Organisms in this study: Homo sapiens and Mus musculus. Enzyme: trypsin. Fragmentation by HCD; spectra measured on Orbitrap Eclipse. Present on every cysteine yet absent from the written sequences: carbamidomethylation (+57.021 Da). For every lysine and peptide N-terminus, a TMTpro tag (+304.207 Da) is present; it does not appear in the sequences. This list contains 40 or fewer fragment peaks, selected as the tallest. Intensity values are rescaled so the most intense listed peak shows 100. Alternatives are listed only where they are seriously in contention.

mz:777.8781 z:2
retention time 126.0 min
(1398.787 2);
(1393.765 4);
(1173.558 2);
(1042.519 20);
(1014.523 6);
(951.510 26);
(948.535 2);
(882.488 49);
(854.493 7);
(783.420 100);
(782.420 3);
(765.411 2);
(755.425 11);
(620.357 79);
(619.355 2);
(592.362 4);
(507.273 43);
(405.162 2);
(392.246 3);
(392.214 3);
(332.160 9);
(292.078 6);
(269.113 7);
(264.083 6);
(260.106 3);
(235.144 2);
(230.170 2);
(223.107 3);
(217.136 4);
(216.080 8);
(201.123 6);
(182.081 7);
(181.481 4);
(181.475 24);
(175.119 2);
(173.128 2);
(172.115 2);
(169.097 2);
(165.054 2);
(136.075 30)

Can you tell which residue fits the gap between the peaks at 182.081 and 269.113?
The residue matching the gap of 87.032 is serine (S), residue mass 87.032.

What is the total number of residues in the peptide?
A total of 10 residues.

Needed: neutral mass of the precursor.
1553.742 Da, which is the difference m/z − 1.00728 multiplied by 2.

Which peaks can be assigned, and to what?
182.08 y1+ +Y; 269.11 y2+ +S; 392.25 b1+ +S; 507.27 b2+ +D; 620.36 b3+ +I; 783.42 b4+ +Y; 882.49 b5+ +V; 1042.52 b6+ +C; 1173.56 b7+ +M; 765.41 b4-H2O+; 592.36 a3+; 755.43 a4+; 854.49 a5+; 1014.52 a6+; 173.13 int IS-CO; 201.12 int IS; 260.11 int VC; 264.08 int CM-CO; 292.08 int CM; 405.16 int CMI; 136.08 imm Y

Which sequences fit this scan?
SDIYVCMISY
Est. probability: 99%